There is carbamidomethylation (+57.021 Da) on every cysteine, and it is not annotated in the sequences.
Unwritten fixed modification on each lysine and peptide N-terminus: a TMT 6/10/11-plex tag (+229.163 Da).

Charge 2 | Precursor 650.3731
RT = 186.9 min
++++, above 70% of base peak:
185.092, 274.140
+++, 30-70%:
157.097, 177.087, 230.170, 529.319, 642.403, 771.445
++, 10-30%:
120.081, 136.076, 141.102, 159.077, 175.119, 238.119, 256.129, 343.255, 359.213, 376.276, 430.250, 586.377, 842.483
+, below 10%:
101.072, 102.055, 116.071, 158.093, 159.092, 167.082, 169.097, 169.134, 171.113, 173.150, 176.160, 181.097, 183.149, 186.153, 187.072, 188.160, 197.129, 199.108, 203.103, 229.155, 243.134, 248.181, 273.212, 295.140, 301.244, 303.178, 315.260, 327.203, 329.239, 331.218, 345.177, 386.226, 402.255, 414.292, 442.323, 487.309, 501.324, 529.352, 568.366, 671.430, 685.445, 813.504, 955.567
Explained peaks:
177.087 → y2 +SA
274.140 → y3 +P
345.177 → y4 +A
359.213 → b1 +E
430.250 → b2 +A
529.319 → b3 +V
642.403 → b4 +L
771.445 → b5 +E
842.483 → b6 +A
955.567 → b7 +L
159.077 → y2-H2O
256.129 → y3-H2O
331.218 → a1
402.255 → a2
501.324 → a3
141.102 → int(AP-CO)
157.097 → int(PS-CO)
167.082 → int(PS-H2O)
169.097 → int(AP)
171.113 → int(AV)
185.092 → int(PS)
243.134 → int(LE)
102.055 → Imm-E
230.170 → intact tag
Leading candidate: EAVLEALAPSA
Confidence: secure
PTMs: only the fixed ones
Calculated monoisotopic mass: 1298.7285 Da
Mass error: +2.4 ppm
Cleavages seen: 9 of 10
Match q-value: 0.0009
Precursor neutral mass: 1298.732 Da
Order taken from the database: S10-A11

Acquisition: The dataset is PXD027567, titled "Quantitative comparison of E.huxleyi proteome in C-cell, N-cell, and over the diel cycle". Taxon: Emiliania huxleyi. The peptides result from digestion with trypsin. Mass spectrometer Q Exactive HF, fragmentation HCD.